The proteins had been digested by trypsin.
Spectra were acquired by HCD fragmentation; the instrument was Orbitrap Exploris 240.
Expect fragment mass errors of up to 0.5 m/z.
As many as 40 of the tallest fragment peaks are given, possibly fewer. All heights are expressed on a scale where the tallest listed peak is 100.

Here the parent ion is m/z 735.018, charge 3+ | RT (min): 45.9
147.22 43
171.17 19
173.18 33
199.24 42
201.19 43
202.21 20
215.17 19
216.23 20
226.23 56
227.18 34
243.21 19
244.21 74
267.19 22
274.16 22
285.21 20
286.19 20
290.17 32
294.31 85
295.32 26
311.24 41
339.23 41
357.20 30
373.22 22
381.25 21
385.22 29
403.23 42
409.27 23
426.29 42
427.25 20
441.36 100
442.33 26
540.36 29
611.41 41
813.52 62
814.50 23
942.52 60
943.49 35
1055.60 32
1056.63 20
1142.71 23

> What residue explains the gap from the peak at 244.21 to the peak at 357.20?
The difference is 112.99, which corresponds to leucine or isoleucine (L/I), residue mass 113.08.

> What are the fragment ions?
y1+ +K	147.22
y2+ +F	294.31
y3+ +F	441.36
y4+ +V	540.36
y5+ +A	611.41
y7+ +SD	813.52
y8+ +E	942.52
y9+ +L	1055.60
y10+ +S	1142.71
b2+ +EN	244.21
b3+ +L	357.20
b3-H2O+	339.23
b4-H2O+	426.29
a2+	216.23
y3+ isotope	442.33
y7+ isotope	814.50
y8+ isotope	943.49
y9+ isotope	1056.63

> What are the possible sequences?
ENLSSDISNTSLESDAVFFK
Confidence: very high

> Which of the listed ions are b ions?
b2 and b3.

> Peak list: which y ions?
y1, y2, y3, y4, y5, y7, y8, y9 and y10.

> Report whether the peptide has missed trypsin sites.
Zero missed sites.

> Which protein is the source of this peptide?
Peroxisomal multifunctional enzyme type 2 (LOC409986, A0A7M7H4U4), residues 604 to 623.